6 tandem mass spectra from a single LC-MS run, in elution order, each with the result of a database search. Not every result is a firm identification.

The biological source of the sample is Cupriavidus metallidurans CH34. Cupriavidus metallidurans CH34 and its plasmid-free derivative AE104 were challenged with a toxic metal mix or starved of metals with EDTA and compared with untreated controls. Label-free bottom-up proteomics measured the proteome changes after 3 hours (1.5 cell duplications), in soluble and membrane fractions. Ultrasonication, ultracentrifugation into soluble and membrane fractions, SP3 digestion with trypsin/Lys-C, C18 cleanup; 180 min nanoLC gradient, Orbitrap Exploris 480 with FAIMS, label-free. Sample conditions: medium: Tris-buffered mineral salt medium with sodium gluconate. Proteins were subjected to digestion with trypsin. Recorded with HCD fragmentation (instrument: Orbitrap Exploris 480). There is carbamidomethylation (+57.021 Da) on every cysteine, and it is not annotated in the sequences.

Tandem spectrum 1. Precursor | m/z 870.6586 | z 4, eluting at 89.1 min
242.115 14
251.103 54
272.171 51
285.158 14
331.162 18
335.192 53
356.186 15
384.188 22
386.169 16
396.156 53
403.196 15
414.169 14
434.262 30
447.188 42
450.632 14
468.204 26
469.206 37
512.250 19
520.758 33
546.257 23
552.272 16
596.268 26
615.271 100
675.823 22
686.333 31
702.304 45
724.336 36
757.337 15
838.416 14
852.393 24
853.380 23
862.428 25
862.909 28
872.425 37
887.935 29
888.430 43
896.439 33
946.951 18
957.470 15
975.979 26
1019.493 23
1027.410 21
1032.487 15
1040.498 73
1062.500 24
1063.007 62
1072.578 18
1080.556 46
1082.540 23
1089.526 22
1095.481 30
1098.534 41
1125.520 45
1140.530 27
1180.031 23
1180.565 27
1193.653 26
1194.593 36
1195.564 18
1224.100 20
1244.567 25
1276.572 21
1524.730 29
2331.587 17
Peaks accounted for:
| m/z | ion |
|---|---|
| 272.171 | y2 |
| 331.162 | b3 |
| 384.188 | b4-H2O |
| 512.250 | y8-NH3++ |
| 520.758 | y8++ |
| 686.333 | y5 |
| 872.425 | y6 |
| 1040.498 | y8 |
| 1524.730 | y13 |
Proposed peptide: TQTASVVEIGAEDM(ox)PLHCPTANTPAWNYHPR (prob. 0.60)

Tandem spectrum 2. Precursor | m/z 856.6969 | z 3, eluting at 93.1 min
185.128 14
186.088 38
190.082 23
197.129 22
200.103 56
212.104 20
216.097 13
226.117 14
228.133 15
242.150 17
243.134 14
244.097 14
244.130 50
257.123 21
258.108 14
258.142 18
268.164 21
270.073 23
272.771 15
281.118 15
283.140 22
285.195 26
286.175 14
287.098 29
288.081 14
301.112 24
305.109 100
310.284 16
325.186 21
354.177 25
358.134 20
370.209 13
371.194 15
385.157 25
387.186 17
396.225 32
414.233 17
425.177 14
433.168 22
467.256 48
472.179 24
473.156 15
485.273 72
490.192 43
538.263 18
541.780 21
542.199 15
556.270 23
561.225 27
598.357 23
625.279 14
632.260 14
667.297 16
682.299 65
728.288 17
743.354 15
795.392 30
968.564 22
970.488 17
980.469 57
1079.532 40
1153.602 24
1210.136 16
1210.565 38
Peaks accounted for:
| m/z | ion |
|---|---|
| 228.133 | internal IGG |
| 243.134 | b2 |
| 258.142 | y2-H2O |
| 385.157 | b3-H2O |
| 387.186 | y3-H2O |
| 625.279 | y5 |
| 682.299 | y6 |
| 743.354 | y13++ |
| 795.392 | y7 |
| 980.469 | y9 |
| 1079.532 | y10 |
| 1210.565 | y11 |
Proposed peptide: ELCEQM(ox)EM(ox)QFMVGQIGGYEEK (prob. 0.85)
Bonds covered: 8 of 20
Order taken from the database: E1-L2, C3-M8, Q9-F10, G13-Q14, G17-K21

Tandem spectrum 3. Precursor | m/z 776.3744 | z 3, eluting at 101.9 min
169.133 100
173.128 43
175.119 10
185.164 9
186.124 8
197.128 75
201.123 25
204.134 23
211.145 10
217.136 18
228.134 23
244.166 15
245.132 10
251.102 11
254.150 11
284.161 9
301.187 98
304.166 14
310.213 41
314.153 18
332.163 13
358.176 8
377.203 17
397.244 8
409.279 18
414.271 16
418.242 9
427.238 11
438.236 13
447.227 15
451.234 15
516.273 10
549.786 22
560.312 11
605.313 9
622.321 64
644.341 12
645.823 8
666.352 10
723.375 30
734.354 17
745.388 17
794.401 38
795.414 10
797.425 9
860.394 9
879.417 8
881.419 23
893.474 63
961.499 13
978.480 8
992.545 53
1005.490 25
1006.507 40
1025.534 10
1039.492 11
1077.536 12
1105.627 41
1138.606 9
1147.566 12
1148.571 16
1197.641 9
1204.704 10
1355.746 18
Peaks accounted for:
| m/z | ion |
|---|---|
| 217.136 | a2 |
| 244.166 | y2 |
| 245.132 | b2 |
| 304.166 | a3 |
| 314.153 | b3-H2O |
| 332.163 | b3 |
| 427.238 | b4-H2O |
| 516.273 | y6 |
| 644.341 | y8 |
| 745.388 | y9 |
Proposed peptide: MLSIVPLM(ox)AGGGM(ox)YETGAGGSAPK (prob. 0.90)
Bonds covered: 6 of 23
Order taken from the database: M1-L2, I4-E15, G17-A18, G19-A22, P23-K24

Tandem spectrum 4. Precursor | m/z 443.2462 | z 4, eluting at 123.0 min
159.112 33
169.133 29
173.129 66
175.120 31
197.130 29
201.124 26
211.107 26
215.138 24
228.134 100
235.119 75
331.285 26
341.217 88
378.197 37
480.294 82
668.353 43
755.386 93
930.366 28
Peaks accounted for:
| m/z | ion |
|---|---|
| 173.129 | internal SI-CO |
| 201.124 | internal SI |
| 211.107 | b2-NH3 |
| 228.134 | b2 |
| 235.119 | internal PH |
| 341.217 | b3 |
| 378.197 | y7++ |
| 480.294 | y4 |
| 668.353 | y6 |
| 755.386 | y7 |
Proposed peptide: VQILFDSIVSGMPHVK (prob. 0.90)
Bonds covered: 5 of 15
Order taken from the database: V1-Q2, L4-V9, G11-M12, P13-K16

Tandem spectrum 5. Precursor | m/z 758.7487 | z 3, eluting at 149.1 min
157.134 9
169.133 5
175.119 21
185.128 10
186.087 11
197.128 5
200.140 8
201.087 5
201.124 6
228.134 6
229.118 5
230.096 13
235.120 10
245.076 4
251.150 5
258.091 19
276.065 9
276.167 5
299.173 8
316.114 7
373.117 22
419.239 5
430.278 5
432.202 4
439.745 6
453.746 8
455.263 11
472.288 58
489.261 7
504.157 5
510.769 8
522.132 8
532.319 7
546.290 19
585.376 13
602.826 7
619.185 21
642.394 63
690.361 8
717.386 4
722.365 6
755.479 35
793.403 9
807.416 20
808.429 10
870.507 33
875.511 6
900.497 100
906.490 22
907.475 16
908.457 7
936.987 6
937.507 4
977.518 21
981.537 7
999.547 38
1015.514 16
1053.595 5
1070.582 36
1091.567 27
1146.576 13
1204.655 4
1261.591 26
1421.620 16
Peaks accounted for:
| m/z | ion |
|---|---|
| 157.134 | a2 |
| 169.133 | internal PV-CO |
| 175.119 | y1 |
| 185.128 | b2 |
| 186.087 | internal AN |
| 197.128 | internal PV |
| 201.087 | internal AE |
| 201.124 | internal IS |
| 228.134 | y4-NH3++ |
| 229.118 | internal DL |
| 235.120 | internal PH |
| 245.076 | internal ED |
| 251.150 | internal HI |
| 276.167 | y2 |
| 299.173 | internal ANL |
| 316.114 | internal AED |
| 419.239 | b4 |
| 453.746 | b9++ |
| 455.263 | y4-NH3 |
| 472.288 | y4 |
| 489.261 | b10++ |
| 532.319 | b5 |
| 546.290 | b11++ |
| 585.376 | y5 |
| 602.826 | b12++ |
| 642.394 | y6 |
| 755.479 | y7 |
| 807.416 | b8 |
| 870.507 | y8 |
| 906.490 | b9 |
| 977.518 | b10 |
| 981.537 | y9-H2O |
| 999.547 | y9 |
| 1070.582 | y10 |
| 1091.567 | b11 |
| 1204.655 | b12 |
Proposed peptide: LAPHISGMVANLAEDLGLPVTR (prob. 0.99)
Bonds covered: 16 of 21
Order taken from the database: L1-A2, P3-H4, S6-M8, P19-V20

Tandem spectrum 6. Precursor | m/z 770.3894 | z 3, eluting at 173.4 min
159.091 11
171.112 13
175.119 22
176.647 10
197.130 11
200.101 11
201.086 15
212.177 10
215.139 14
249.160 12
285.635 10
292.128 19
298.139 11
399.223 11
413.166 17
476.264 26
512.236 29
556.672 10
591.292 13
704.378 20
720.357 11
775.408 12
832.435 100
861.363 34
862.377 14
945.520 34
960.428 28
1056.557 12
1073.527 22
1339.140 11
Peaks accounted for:
| m/z | ion |
|---|---|
| 171.112 | internal AV |
| 175.119 | y1 |
| 201.086 | internal EA |
| 292.128 | internal YQ |
| 298.139 | internal PEA |
| 399.223 | internal ADVL |
| 413.166 | b4 |
| 476.264 | y4 |
| 512.236 | b5 |
| 591.292 | y5 |
| 704.378 | y6 |
| 775.408 | y7 |
| 832.435 | y8 |
| 861.363 | b8 |
| 945.520 | y9 |
| 960.428 | b9 |
| 1056.557 | y10-NH3 |
Proposed peptide: DPEAVYADVLYQIGALDAMVR (prob. 0.99)
Bonds covered: 11 of 20
Order taken from the database: D1-A4, Y6-D8, L10-Q12, A18-V20